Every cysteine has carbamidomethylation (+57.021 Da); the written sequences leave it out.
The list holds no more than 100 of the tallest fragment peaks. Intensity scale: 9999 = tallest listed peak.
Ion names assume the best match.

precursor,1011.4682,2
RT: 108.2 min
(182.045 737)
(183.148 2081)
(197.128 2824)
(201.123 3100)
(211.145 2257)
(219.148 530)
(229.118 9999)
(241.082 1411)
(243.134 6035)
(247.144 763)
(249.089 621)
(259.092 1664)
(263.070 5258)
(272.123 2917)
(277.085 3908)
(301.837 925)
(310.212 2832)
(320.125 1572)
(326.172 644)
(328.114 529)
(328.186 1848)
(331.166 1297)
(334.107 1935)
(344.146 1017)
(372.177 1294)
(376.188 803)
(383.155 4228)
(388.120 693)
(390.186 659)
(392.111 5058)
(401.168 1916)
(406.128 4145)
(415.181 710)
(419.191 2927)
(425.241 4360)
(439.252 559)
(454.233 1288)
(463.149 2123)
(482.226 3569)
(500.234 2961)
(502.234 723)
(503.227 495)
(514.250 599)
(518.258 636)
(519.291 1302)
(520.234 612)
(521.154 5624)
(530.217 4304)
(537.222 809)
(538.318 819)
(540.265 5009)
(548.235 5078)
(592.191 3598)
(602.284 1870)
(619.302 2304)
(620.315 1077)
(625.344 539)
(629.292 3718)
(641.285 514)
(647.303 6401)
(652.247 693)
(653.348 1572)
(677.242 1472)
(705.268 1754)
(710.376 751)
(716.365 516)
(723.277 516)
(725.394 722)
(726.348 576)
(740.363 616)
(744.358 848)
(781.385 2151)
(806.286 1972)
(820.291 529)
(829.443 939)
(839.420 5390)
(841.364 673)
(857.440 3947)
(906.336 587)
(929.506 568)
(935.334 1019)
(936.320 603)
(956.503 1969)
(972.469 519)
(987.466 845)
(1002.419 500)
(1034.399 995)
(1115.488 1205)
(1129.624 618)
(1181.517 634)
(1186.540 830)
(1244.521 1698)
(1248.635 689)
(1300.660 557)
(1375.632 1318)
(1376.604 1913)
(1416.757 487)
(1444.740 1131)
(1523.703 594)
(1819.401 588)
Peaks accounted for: y3 390.186, y4 537.222, y5 652.247, y6 723.277, y12 1375.632, b2 229.118, b3 328.186, b5 500.234, b6 647.303, b7 744.358, b8 857.440, b9 956.503, y2-H2O 243.134, y3-H2O 372.177, y6-H2O 705.268, y9-CH4SO 1002.419, b5-H2O 482.226, b6-H2O 629.292, b7-H2O 726.348, b8-H2O 839.420, a2 201.123, a7 716.365, a8 829.443, int. VGD 272.123, int. PIV 310.212, int. GDF 320.125, int. ADM[+15.9949] 334.107, int. DDL 344.146, int. DM[+15.9949]E 392.111, int. EVGD 401.168, int. M[+15.9949]EE 406.128, int. DDLA 415.181, int. VGDF 419.191, int. PIVD 425.241, int. ADM[+15.9949]E 463.149, int. DM[+15.9949]EE 521.154, int. PIVDD 540.265, int. PIVDDL 653.348
Top hit: VEVGDFPIVDDLADM[+15.9949]EEI
Confidence in the match: confident, 99%
Could also be: none found
PTMs: oxidation on M15 | Formula: C88H136N18O34S | Calculated monoisotopic mass: 2020.9187 Da | Matched intensity: 56% | Cleavages seen: 11 of 17 | Protein: CAP-Gly domain-containing protein (SMACR_02414, A0A8S8ZE01) | Organism: Sordaria macrospora | Neutral mass: 2020.922 Da

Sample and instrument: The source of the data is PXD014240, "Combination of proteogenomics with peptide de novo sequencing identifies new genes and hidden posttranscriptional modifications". The sample originates from Sordaria macrospora. Sample details: strain: R19027 (wild type); genotype: wild type; genome: PRJNA391581; material: mycelium; time: 7 days; medium: BMM liquid medium; method: trypsin digestion, pH 8. Proteins were subjected to digestion with trypsin.